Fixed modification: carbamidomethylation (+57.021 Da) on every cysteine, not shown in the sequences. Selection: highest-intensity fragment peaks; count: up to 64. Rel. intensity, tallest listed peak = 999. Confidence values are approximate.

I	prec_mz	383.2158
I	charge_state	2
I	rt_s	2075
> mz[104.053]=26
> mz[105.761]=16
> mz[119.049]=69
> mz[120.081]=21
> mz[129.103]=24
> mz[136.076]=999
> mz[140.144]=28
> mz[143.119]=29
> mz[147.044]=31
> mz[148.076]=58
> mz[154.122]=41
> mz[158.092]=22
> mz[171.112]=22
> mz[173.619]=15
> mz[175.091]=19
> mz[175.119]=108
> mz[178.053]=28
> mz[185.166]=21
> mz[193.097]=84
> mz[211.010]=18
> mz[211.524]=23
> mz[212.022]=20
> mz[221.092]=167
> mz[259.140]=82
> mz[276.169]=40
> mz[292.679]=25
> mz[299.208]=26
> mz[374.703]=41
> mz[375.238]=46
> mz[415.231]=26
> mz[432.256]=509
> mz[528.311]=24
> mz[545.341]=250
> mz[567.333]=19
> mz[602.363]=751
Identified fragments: y1 175.119 | y2 276.169 | y3 375.238 | y4 432.256 | y5 545.341 | y6 602.363 | b2 221.092 | y1-NH3 158.092 | y2-NH3 259.140 | y4-NH3 415.231 | y5-NH3 528.311 | y6-H2O++ 292.679 | a2 193.097 | precursor-NH3++ 374.703 | internal GL-CO 143.119 | internal GL 171.112 | Imm-Y 136.076
Candidates, best first:
* YGLGVTR: secure
Modified residues: none
Chemical formula: C34H56N10O10
Share of listed intensity explained: 87%
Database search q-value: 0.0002
Measured neutral mass: 764.417 Da
Order not shown by the fragments: none

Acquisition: Peptides were produced with trypsin as the protease. Instrument used: Q Exactive. Fragmentation used: HCD.